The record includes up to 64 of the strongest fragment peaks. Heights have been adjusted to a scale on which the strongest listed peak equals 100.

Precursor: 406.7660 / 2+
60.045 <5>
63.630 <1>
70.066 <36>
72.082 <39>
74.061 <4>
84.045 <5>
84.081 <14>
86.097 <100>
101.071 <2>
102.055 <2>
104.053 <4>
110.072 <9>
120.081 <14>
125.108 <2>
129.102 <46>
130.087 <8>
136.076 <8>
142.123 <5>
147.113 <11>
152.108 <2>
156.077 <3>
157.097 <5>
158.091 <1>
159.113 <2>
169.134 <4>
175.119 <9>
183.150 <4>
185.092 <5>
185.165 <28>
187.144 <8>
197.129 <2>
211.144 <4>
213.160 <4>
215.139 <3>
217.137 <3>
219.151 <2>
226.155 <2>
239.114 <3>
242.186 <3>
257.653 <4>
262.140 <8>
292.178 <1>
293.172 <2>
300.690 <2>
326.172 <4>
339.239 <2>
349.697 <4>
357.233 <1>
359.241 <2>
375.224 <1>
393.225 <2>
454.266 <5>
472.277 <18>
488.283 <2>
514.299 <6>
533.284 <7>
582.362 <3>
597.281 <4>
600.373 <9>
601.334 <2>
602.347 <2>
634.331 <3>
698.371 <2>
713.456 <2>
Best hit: KIVPEVK
Certainty: possible
Other candidates: none
Peak assignments:
| m/z | ion |
|---|---|
| 70.066 | imm(P) |
| 72.082 | imm(V) |
| 84.045 | imm(E-H2O) |
| 84.081 | imm(K-NH3) |
| 86.097 | imm(L/I) |
| 102.055 | imm(E) |
| 129.102 | y1-H2O+ |
| 130.087 | y1-NH3+ |
| 147.113 | y1+ |
| 169.134 | VP-CO internal |
| 185.165 | IV-CO internal |
| 197.129 | VP internal |
| 211.144 | b4-NH3++ |
| 213.160 | IV internal |
| 242.186 | b2+ |
| 326.172 | VPE internal |
| 375.224 | y3+ |
| 454.266 | y4-H2O+ |
| 472.277 | y4+ |

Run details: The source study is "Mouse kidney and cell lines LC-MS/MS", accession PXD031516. Material from Mus musculus was analysed. Experimental condition: genotype: wild type. Cleavage enzyme: trypsin. MS/MS fragmentation: HCD.